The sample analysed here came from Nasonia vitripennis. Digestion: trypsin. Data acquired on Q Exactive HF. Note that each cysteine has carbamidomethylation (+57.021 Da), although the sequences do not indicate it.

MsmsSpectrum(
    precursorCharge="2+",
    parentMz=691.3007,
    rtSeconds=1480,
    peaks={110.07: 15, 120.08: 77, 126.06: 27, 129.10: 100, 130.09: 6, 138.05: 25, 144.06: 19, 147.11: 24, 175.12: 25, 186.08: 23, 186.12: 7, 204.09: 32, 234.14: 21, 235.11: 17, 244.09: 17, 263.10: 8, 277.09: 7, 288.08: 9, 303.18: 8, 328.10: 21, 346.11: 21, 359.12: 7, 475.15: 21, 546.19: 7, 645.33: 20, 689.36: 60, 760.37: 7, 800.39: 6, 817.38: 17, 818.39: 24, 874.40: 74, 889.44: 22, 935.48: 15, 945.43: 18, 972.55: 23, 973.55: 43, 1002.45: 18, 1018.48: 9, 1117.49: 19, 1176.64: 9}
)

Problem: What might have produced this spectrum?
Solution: ESM(ox)EAEPMQVSK [confident]

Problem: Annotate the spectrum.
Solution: y1 = 147.11, y2 = 234.14, y6 = 689.36, y8 = 889.44, y9 = 1018.48, y1-H2O = 129.10, y1-NH3 = 130.09, b3-H2O = 346.11, b4-H2O = 475.15, b5-H2O = 546.19

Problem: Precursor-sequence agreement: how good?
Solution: The mass error is -2.4 ppm, as the calculated m/z is 691.3023.

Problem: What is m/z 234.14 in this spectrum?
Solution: The ion at m/z 234.14 is y2, corresponding to the last 2 residues (SK), charge 1+.

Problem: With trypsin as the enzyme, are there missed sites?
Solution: None present.

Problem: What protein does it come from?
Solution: AAA+ ATPase domain-containing protein (A0A7M7QEI5), residues 191 to 202 (shared; other genes: 4).